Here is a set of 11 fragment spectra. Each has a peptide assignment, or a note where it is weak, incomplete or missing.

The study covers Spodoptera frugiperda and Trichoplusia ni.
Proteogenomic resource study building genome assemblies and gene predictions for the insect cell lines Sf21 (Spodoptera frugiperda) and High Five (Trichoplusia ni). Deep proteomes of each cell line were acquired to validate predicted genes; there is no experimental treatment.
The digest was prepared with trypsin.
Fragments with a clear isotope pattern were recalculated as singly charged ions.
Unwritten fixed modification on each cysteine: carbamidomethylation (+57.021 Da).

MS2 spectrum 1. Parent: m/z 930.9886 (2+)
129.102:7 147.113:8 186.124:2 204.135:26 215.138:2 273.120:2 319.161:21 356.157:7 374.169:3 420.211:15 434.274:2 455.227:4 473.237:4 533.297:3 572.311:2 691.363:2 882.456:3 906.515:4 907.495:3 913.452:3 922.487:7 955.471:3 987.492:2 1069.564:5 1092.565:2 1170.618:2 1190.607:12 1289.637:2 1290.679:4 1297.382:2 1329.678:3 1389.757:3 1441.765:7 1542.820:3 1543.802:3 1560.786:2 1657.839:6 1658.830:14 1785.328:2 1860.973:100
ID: NESLLQRTDLGITSEGK (favoured)
Marked peaks:
| m/z | ion |
|---|---|
| 129.10 | y1-H2O |
| 147.11 | y1 |
| 186.12 | y2-H2O |
| 204.14 | y2 |
| 420.21 | y4 |
| 691.36 | y7 |
| 1170.62 | b10 |
| 1441.77 | b13 |
| 1657.84 | b15 |
| 1860.97 | parent |

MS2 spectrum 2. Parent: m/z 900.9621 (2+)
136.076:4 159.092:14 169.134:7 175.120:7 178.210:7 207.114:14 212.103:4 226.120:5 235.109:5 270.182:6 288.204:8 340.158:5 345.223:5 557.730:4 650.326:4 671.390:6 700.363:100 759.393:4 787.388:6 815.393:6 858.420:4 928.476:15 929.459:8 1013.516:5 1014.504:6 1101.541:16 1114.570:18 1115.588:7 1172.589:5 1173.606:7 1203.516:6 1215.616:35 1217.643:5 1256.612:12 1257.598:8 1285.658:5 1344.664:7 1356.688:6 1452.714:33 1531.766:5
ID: none found

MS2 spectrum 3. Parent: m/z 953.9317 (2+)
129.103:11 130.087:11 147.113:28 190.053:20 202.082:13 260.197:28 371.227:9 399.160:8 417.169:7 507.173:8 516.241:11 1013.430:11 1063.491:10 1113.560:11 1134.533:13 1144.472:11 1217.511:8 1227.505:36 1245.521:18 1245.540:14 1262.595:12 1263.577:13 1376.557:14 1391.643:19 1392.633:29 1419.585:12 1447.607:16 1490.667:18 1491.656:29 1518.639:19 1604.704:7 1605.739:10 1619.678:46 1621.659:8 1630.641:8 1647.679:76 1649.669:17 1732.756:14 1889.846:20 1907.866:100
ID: none found

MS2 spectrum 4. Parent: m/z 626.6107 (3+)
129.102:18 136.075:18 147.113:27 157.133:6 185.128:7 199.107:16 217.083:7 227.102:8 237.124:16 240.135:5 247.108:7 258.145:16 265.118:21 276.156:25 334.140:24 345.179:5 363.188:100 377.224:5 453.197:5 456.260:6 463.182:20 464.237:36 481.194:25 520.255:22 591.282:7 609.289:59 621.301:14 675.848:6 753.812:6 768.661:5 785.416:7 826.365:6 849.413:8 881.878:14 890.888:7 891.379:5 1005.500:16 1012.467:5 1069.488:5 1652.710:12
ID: unassigned

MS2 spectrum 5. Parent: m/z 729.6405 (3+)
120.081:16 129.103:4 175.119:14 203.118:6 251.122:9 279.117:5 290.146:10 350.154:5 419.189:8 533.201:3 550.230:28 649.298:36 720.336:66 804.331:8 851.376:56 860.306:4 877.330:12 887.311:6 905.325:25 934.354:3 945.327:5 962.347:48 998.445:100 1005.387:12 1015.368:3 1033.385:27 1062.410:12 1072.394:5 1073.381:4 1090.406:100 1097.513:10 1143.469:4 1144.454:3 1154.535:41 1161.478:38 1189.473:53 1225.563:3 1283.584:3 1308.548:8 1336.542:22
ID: no confident match

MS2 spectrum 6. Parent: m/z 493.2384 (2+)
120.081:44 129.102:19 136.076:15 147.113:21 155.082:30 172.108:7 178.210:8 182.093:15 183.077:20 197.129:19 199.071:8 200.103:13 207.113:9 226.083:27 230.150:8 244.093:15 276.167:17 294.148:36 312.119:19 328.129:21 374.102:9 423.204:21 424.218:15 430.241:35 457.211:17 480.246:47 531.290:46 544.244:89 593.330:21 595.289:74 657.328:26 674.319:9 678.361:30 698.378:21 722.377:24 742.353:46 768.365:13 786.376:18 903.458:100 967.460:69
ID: QAEISYM(ox)K (probable)
Calculated monoisotopic mass: 984.4586 Da
Precursor error: +3.7 ppm
Share of listed intensity explained: 41%
Protein: Cytochrome c oxidase assembly factor 3 (LOC113497800, A0A7E5VYC7)
Location: 23-30
Marked peaks:
| m/z | ion |
|---|---|
| 129.10 | y1-H2O |
| 136.08 | imm(Y) |
| 147.11 | y1 |
| 172.11 | a2 |
| 182.09 | b2-H2O |
| 183.08 | b2-NH3 |
| 200.10 | b2 |
| 230.15 | y2-CH4SO |
| 294.15 | y2 |
| 312.12 | b3-NH3 |
| 424.22 | b4-H2O |
| 457.21 | y3 |
| 480.25 | y4-CH4SO |
| 544.24 | y4 |
| 593.33 | y5-CH4SO |
| 657.33 | y5 |
| 674.32 | b6-H2O |
| 722.38 | y6-CH4SO |
| 768.37 | y6-H2O |
| 786.38 | y6 |

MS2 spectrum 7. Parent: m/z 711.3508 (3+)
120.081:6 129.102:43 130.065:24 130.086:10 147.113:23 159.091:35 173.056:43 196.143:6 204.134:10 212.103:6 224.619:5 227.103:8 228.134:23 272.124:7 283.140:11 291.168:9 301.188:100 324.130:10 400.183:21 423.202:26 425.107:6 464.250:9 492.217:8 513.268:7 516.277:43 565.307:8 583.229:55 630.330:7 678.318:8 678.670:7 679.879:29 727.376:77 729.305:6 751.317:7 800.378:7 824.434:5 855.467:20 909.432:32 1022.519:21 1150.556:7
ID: none found

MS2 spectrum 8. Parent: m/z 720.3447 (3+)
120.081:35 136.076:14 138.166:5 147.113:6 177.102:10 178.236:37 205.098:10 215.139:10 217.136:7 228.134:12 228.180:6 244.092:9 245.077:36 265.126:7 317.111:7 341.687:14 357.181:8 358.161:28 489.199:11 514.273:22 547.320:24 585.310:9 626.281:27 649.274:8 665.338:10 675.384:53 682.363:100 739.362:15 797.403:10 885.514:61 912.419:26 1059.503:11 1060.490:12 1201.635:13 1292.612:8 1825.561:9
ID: unknown

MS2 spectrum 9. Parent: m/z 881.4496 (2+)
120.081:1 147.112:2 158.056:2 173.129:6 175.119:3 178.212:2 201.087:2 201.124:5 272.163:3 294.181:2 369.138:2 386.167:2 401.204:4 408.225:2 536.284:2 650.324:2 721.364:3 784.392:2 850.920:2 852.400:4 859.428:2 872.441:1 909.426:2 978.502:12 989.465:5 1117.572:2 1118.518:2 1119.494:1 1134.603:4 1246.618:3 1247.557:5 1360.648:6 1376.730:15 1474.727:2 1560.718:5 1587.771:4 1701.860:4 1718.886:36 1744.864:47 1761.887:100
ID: not identified

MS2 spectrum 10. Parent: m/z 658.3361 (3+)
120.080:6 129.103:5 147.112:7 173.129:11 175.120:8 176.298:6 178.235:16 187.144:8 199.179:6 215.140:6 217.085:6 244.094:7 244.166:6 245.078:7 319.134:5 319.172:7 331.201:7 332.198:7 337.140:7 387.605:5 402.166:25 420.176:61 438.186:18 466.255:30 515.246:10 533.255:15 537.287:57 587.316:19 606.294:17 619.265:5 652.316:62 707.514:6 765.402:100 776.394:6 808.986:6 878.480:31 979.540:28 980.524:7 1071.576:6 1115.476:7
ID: unidentified

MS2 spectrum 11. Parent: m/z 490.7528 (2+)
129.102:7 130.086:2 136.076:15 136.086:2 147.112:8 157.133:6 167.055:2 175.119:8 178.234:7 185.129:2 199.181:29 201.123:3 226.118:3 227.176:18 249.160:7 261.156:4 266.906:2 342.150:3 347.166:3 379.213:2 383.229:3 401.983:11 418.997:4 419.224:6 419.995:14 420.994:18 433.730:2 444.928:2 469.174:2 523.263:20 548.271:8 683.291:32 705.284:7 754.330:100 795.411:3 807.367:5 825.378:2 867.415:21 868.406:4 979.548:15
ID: ILACGYGAR (probable)
Calculated monoisotopic mass: 979.4909 Da
Precursor error: +0.1 ppm
Share of listed intensity explained: 62%
Marked peaks:
| m/z | ion |
|---|---|
| 136.08 | imm(Y) |
| 157.13 | internal LA-CO |
| 175.12 | y1 |
| 185.13 | internal LA |
| 199.18 | a2 |
| 227.18 | b2 |
| 342.15 | y6++ |
| 523.26 | y5 |
| 683.29 | y6 |
| 754.33 | y7 |
| 867.42 | y8 |